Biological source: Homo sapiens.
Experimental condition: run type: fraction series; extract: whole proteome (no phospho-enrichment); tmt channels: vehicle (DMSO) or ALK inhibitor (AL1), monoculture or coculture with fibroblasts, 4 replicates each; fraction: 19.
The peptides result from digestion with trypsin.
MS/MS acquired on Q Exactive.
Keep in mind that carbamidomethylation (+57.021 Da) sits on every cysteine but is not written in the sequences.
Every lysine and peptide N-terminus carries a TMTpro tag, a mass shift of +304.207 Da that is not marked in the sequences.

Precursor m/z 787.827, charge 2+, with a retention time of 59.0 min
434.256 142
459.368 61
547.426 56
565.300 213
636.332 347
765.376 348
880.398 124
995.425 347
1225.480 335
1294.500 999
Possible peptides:
  EMAEDDDDSFP	99%
Modified residues: only the fixed ones
Monoisotopic mass: 1573.6415 Da
Taxon: Homo sapiens
Neutral mass: 1573.639 Da
Peak labels: [(1294.500, "b(9)-H2O+"), (765.376, "b(4)+"), (636.332, "b(3)+"), (995.425, "b(6)+"), (1225.480, "b(8)+"), (565.300, "b(2)+"), (434.256, "b(1)+"), (880.398, "b(5)+")]